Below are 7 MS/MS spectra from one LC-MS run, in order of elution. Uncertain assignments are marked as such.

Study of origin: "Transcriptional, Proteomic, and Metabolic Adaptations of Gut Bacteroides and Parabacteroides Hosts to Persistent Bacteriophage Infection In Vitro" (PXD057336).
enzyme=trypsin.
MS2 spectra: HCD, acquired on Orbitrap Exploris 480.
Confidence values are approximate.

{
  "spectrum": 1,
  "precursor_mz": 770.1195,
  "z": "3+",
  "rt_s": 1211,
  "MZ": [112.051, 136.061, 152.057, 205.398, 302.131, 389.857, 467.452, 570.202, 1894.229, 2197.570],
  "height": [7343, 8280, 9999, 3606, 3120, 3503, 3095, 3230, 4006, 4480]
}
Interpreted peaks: -
ID: no confident match
Neutral mass: 2307.337 Da

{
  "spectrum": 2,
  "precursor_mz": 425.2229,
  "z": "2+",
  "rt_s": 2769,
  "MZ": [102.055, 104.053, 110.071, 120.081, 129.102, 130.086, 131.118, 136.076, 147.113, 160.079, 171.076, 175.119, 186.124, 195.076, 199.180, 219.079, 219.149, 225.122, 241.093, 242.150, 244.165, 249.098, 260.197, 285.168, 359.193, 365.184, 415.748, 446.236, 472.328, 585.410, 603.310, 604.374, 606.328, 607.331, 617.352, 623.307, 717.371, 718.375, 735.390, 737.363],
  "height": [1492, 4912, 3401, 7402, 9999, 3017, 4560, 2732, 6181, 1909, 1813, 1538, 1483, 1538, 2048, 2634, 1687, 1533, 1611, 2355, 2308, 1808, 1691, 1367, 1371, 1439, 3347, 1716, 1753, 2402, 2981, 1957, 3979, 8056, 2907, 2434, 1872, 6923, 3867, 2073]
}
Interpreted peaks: {"147.11": "y1 +K", "260.20": "y2 +L", "617.35": "y5 +VEE", "129.10": "y1-18", "130.09": "y1-17", "102.06": "immonium E", "104.05": "immonium M"}
ID: MTVEELK (0.55)
Neutral mass: 848.431 Da

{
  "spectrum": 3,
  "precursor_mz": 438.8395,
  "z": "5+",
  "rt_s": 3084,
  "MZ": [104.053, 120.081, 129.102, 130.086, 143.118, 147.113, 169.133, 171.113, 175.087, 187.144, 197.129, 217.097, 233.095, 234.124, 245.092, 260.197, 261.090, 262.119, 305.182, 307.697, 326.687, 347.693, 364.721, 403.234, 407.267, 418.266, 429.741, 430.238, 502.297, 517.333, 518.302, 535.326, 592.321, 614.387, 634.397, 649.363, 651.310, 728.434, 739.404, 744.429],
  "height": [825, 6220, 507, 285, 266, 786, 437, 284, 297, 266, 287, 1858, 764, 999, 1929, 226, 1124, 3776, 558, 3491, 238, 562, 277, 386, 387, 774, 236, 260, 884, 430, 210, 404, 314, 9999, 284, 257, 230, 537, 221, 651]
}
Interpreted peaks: -
ID: no confident match
Neutral mass: 2189.161 Da

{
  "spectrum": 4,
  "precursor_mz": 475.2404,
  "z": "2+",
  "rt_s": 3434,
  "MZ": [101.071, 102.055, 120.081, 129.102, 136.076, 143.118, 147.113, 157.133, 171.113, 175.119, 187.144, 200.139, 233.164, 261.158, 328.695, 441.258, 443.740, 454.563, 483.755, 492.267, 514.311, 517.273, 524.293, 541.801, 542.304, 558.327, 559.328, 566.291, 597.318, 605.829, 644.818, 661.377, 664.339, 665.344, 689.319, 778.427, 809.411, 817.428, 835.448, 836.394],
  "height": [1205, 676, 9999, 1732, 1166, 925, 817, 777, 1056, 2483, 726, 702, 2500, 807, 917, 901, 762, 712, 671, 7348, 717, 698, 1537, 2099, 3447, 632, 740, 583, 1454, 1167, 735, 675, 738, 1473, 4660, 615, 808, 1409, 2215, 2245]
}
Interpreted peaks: {"175.12": "y1 +R", "517.27": "y4 +DLN", "689.32": "y6 +GD", "836.39": "y7 +F", "261.16": "b2 +LF", "233.16": "a2", "120.08": "immonium F"}
ID: LFGDDLNR (0.70)
Neutral mass: 948.466 Da

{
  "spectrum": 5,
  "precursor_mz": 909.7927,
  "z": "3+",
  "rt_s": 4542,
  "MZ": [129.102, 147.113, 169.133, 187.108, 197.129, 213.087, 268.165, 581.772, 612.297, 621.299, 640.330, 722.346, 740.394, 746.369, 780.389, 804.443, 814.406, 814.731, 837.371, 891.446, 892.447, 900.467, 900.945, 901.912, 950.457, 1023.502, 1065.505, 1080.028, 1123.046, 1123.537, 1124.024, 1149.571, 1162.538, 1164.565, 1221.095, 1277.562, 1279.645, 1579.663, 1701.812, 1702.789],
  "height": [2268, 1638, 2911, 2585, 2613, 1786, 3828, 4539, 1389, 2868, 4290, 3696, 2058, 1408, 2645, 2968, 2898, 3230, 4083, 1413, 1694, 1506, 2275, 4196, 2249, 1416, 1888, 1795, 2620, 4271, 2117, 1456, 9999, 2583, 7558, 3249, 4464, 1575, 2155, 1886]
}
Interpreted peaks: -
ID: unknown
Neutral mass: 2726.356 Da
Seems to contain ions of: VSVPVSQEAKPDIVDPDIDTPEGYR (3+), giving b2 187.11, y5 621.30, y6 722.35, y7 837.37, y8 950.46, y10 1162.54, y11 1277.56

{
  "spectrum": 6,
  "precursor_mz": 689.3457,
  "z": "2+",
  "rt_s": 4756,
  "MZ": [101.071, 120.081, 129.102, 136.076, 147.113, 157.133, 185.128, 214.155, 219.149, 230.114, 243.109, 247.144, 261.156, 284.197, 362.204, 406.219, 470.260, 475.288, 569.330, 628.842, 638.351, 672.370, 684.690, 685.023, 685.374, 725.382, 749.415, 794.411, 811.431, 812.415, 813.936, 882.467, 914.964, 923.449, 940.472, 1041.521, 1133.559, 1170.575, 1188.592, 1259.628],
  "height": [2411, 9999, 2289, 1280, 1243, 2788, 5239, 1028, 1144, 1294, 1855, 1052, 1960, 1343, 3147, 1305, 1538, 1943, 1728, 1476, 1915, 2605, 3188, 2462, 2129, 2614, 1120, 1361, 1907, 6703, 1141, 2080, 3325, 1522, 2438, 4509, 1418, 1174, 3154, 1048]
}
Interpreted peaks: -
ID: unknown
Neutral mass: 1376.677 Da

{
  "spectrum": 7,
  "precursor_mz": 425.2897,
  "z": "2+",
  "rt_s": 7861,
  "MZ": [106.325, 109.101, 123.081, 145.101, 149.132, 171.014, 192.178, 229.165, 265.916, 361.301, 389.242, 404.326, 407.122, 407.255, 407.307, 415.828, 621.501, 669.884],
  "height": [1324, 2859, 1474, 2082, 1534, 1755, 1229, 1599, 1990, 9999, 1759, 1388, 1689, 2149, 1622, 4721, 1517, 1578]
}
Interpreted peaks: -
ID: unknown
Neutral mass: 848.565 Da